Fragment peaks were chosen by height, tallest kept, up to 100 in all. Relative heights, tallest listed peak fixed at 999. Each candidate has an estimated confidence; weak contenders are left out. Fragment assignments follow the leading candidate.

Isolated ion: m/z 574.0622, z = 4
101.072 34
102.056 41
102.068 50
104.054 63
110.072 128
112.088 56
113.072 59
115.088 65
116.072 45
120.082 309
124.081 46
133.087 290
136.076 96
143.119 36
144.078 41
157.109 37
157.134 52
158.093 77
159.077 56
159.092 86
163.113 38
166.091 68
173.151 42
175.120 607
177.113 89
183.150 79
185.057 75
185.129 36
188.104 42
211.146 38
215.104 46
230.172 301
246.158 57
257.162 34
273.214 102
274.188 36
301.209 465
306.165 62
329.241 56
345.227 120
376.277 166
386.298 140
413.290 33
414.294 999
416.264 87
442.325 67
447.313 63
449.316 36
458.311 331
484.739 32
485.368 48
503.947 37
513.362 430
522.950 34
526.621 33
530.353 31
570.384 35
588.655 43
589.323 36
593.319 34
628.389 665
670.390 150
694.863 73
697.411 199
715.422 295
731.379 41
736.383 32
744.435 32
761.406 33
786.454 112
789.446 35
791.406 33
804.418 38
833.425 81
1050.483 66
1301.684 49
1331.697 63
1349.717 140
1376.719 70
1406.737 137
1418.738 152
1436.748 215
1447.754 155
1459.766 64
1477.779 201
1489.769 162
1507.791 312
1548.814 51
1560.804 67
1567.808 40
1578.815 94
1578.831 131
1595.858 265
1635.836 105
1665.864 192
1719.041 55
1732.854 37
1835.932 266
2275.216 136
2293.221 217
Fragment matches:
175.120	y1
274.188	y2
345.227	y3
458.311	y4
1349.717	y12
1436.748	y13
1507.791	y14
1578.815	y15
1665.864	y16
833.425	y16(2+)
301.209	b1
414.294	b2
513.362	b3
628.389	b4
715.422	b5
786.454	b6
1835.932	b16
157.109	y1-H2O
158.093	y1-NH3
257.162	y2-NH3
1331.697	y12-H2O
1418.738	y13-H2O
1489.769	y14-H2O
1560.804	y15-H2O
697.411	b5-H2O
273.214	a1
386.298	a2
485.368	a3
157.134	int. IA-CO
159.077	int. SA
185.129	int. IA
215.104	int. VD
101.072	Imm-Q
112.088	Imm-R-NH3
230.172	tag ion
Interpretation: [TMT6plex]-ALVDSAASSLLLQSPDIAVR and a calcium ion in place of two protons (+37.947 Da), position not fixed by the fragments (prob. 90%)
Organism: Cupriavidus necator

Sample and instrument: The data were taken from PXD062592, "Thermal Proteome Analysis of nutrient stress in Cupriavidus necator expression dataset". Organism: Cupriavidus necator H16. Sample details: strain: H16; material: cells. The proteins were cleaved with trypsin. Source instrument: Q Exactive. Fragments with a clear isotope pattern were recalculated as singly charged ions.